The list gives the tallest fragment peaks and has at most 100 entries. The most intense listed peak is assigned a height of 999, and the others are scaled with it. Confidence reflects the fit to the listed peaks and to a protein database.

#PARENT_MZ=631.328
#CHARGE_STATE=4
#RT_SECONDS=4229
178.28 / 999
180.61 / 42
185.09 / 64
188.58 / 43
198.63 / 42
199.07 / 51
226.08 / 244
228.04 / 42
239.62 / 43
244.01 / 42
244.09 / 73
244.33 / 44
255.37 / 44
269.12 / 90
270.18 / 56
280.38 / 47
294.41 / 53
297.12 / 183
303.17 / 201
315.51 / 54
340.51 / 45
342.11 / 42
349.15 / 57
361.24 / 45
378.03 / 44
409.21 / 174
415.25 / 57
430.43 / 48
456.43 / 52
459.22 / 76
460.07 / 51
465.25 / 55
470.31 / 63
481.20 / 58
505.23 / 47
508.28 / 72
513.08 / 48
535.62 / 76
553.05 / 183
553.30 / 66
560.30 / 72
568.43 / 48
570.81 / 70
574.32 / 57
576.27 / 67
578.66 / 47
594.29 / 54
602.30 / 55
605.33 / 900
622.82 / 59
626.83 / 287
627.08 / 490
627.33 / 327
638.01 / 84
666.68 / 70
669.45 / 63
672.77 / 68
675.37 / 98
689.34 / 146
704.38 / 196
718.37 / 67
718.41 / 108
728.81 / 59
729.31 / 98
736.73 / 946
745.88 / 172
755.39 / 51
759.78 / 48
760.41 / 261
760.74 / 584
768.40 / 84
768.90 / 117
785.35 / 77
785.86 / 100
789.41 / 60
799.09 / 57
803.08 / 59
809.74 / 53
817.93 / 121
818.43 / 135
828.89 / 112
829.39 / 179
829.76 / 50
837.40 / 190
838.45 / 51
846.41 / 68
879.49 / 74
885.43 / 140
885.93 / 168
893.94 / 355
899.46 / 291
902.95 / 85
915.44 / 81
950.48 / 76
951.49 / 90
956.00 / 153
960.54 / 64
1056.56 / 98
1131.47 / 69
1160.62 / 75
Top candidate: ENAPSILYVTHHAEEILPVFDK, confident, 99%
Modifications: none | Formula: C116H176N28O35 | Theoretical neutral mass: 2521.2853 Da | Share of listed intensity explained: 57% | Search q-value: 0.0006 | Protein match: Uncharacterized ABC transporter ATP-binding protein YlmA (ylmA, O31723) | Protein positions: 191-212 | Species: Bacillus subtilis | Measured neutral mass: 2521.283 Da
Assigned peaks: 736.73 -> y19 3+, 605.33 -> y5, 760.74 -> y20 3+ M+1, 627.08 -> precursor-NH3 4+, 893.94 -> b16-H2O 2+, 627.33 -> precursor-NH3 4+ M+1, 899.46 -> y15 2+, 626.83 -> precursor-H2O 4+, 760.41 -> y20 3+, 226.08 -> b2-H2O, 303.17 -> y5 2+, 704.38 -> y18 3+, 837.40 -> b15-H2O 2+, 297.12 -> b3-H2O, 409.21 -> y3, 956.00 -> y16 2+, 818.43 -> y14 2+ M+1, 817.93 -> y14 2+, 768.90 -> y13 2+ M+1, 718.41 -> y6, 675.37 -> y17 3+, 902.95 -> b16 2+, 768.40 -> y13 2+, 950.48 -> b17-H2O 2+, 459.22 -> int PVFD, 1160.62 -> y10, 244.09 -> b2, 508.28 -> y4, 846.41 -> b15 2+, 185.09 -> int PS, 960.54 -> y8, 481.20 -> b5-H2O, 574.32 -> int PSILY, 602.30 -> b16 3+, 594.29 -> b6-H2O

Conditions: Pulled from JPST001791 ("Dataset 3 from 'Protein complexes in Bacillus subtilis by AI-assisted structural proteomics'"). The sample analysed here came from Bacillus subtilis subsp. subtilis str. 168. Recorded for this sample: strain: 168; material: cells, soluble proteome; treatment: in-cell crosslinking with DSSO; extract: crosslinked peptides enriched by cation exchange and size exclusion chromatography. Enzyme used for proteolysis: trypsin. The experiment used Orbitrap Fusion Lumos as its mass spectrometer.